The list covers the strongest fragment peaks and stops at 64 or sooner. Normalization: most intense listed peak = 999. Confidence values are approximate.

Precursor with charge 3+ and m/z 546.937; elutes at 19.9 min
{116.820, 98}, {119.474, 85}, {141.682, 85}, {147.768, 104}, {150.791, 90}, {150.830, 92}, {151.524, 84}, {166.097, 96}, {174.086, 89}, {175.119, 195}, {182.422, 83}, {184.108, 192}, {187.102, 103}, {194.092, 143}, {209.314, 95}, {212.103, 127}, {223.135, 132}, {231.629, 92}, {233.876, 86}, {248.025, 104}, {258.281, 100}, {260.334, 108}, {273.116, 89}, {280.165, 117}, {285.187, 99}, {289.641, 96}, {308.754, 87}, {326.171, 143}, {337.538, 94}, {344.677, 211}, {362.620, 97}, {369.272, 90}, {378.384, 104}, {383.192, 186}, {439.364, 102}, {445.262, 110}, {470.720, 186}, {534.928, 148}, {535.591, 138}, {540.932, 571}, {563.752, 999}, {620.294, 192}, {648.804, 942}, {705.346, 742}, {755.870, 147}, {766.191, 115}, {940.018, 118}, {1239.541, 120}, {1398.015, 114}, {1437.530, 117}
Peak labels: 175.119 is y1 +R; 445.262 is y3 +NR; 223.135 is y3^2+; 344.677 is y5^2+ +QD; 470.720 is y7^2+ +HD; 563.752 is y9^2+ +GE; 620.294 is y10^2+ +L; 648.804 is y11^2+ +G; 705.346 is y12^2+ +L; 755.870 is y13^2+ +T; 212.103 is b2-18; 326.171 is b3-17; 383.192 is b4-17; 540.932 is p-18^3+
Call: QTLGLGEHDQDNRR
Chance of being right: 99%
Modified residues: none; Theoretical neutral mass: 1637.7870 Da; Bonds covered: 9 of 13; Protein: Seed maturation protein PM30 (PM30, Q9XET0)

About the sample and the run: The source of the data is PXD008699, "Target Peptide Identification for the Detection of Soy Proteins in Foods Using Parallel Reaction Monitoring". Source species: Glycine max. Conditions of this sample: material: seed (soy ingredient); extract: Tris-HCl urea DTT PVPP buffer, tryptic digest. Proteins were cut into peptides with trypsin. Recorded with HCD fragmentation (instrument: Q Exactive).